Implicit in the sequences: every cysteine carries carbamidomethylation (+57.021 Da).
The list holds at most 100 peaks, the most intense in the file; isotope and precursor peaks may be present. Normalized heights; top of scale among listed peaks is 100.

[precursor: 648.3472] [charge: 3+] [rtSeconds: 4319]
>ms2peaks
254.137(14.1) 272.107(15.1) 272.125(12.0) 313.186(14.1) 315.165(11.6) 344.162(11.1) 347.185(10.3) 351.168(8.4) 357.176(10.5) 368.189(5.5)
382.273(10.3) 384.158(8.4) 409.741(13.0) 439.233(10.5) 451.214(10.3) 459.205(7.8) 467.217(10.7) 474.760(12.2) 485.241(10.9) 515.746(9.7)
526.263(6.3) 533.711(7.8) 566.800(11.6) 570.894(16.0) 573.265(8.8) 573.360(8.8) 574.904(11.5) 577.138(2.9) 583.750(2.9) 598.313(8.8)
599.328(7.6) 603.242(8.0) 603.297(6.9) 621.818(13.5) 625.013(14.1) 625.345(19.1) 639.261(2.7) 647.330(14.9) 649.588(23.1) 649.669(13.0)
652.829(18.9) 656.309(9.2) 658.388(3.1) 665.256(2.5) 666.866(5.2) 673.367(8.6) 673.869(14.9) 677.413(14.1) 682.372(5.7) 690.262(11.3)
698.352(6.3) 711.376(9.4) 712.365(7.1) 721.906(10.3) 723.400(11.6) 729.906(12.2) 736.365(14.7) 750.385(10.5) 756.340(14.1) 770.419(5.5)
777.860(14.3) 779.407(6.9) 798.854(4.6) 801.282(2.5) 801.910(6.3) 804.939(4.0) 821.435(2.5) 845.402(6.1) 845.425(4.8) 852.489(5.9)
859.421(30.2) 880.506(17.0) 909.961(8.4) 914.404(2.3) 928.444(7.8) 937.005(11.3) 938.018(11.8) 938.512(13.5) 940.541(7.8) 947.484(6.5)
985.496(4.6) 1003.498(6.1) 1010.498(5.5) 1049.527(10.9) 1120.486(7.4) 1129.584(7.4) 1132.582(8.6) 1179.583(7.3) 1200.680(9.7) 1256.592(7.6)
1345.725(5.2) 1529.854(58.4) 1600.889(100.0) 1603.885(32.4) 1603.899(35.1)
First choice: AN[Deamidated]GVAAITIKEGDELLEAK (prob. 40%)
Interpreted peaks:
| m/z | ion |
|---|---|
| 573.360 | y5 |
| 1003.498 | y9 |
| 1345.725 | y12 |
| 673.367 | y12^2+ |
| 729.906 | y13^2+ |
| 1529.854 | y14 |
| 1600.889 | y15 |
| 485.241 | b6 |
| 598.313 | b7 |
| 940.541 | b10 |
| 985.496 | y9-H2O |
| 467.217 | b6-H2O |
| 272.125 | int. N[Deamidated]GV |
| 315.165 | int. KEG |

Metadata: Taxon: Flavobacterium johnsoniae. Sample conditions: medium: CYE medium. Digestion was done with trypsin. The experiment used timsTOF Pro as its mass spectrometer.